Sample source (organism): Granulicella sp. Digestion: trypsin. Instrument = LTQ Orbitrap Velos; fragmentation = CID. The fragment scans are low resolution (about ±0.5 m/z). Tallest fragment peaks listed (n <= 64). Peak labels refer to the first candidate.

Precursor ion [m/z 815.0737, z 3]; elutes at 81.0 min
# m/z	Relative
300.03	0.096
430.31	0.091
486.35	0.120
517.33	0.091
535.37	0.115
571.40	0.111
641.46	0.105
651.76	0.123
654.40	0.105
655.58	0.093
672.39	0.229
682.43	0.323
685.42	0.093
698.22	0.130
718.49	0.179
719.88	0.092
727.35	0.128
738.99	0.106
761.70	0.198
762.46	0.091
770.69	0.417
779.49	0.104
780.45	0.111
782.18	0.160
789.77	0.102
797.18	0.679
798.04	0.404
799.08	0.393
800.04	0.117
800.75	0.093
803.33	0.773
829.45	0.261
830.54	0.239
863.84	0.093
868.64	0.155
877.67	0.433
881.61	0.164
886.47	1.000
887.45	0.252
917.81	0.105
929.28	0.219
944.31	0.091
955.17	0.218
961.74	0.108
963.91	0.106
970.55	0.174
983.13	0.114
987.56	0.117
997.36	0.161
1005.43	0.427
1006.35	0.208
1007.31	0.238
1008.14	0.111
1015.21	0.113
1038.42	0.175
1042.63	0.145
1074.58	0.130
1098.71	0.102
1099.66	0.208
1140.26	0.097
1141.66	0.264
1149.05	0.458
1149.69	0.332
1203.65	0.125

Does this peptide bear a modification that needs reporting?
No modifications to list.

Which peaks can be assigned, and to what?
y5	535.37
y6	682.43
y7	829.45
y8	886.47
y9	987.56
y10	1074.58
y11	1203.65
y12 2+	651.76
y20 2+	1015.21
b4	486.35
b6	672.39
b10	1042.63
b11	1141.66
b11 2+	571.40
b13 2+	685.42
b15 2+	779.49
b17 2+	881.61
b18 2+	955.17
b19 2+	1005.43
b21 2+	1098.71
b22 2+	1149.05
y5-H2O	517.33
y17-H2O 2+	877.67
b6-H2O	654.40
b14-H2O 2+	719.88
b15-H2O 2+	770.69
b22-H2O 2+	1140.26
y19-H2O 2+ or y9-NH3	970.55
y8 isotope	887.45

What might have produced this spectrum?
LDWASVGAEIVVESTGFFTDATK
Confidence: 99%

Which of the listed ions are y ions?
y5, y6, y7, y8, y9, y10, y11, y12 and y20.

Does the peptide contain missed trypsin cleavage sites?
There are none.

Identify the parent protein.
Glyceraldehyde-3-phosphate dehydrogenase (GRAN_2785, A0A4Q0T1T0, Granulicella sibirica), residues 83 to 105.

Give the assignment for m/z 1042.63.
The annotation at m/z 1042.63 is b10, which stands for the first 10 residues (LDWASVGAEI), charge 1+.